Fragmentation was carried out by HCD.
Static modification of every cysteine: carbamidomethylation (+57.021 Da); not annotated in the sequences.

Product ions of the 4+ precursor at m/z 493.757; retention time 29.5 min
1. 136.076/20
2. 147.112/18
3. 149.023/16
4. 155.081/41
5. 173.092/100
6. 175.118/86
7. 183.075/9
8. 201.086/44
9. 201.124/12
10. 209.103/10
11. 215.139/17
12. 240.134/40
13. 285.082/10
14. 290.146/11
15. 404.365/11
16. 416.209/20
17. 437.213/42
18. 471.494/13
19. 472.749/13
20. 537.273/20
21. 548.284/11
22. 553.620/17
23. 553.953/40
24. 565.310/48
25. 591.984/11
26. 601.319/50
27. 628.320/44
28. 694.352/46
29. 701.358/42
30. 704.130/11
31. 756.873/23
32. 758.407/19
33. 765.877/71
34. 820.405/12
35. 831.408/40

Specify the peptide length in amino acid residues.
Peptide length = 16 residues.

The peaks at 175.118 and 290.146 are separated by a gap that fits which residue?
The gap comes to 115.028. The residue that fits is aspartate (D), residue mass 115.027.

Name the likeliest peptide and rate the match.
AELKEAEKELHEKFDR
Posterior probability: 99%
Alternative assignments: none found

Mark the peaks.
{"a2": 173.092, "y1": 175.118, "b2-H2O": 183.075, "b2": 201.086, "y2": 290.146, "y6++": 416.209, "y3": 437.213, "y7++": 472.749, "y8++": 537.273, "y4-NH3": 548.284, "y13+++": 553.620, "y4": 565.310, "y9++": 601.319, "y5": 694.352, "y11++": 701.358, "y12-H2O++": 756.873, "y12++": 765.877, "y6": 831.408}

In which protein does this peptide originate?
Septin-6 (SEPTIN6, Q14141), residues 355 to 370.